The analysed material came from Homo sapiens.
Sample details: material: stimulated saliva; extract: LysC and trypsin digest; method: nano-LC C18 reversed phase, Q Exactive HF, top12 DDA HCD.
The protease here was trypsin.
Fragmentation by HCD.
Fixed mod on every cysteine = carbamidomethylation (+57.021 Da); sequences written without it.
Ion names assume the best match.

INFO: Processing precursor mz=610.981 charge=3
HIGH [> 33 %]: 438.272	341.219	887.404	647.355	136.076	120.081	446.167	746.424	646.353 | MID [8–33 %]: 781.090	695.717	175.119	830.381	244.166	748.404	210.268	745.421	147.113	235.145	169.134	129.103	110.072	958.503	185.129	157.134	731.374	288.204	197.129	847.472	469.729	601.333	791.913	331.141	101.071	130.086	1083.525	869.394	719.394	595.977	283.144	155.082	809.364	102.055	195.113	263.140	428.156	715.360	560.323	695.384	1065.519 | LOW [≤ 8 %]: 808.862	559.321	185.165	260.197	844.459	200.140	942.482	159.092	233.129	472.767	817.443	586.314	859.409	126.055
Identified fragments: imm. E = 102.06; imm. F = 120.08; y1-H2O = 129.10; y1-NH3 = 130.09; imm. Y = 136.08; y1 = 147.11; internal GP = 155.08; internal PV-CO = 169.13; internal PP = 195.11; internal PV = 197.13; y2 = 244.17; y3 = 341.22; y4 = 438.27; y8++ = 472.77; b5 = 586.31; y5 = 601.33; b6 = 715.36; y6-NH3 = 731.37; y6 = 748.40; b7 = 830.38; y7 = 847.47; a8 = 859.41; b8-H2O = 869.39; b8 = 887.40; b10-H2O = 1065.52; b10 = 1083.53
Suggested sequence: GLRVCEDGPVFYPPPK [firm, 99%]
PTMs: only the fixed ones; Elemental formula: C84H127N21O23S; Bonds covered: 11 of 15; Protein match: Ribonuclease T2 (RNASET2, O00584); Observed mass: 1829.921 Da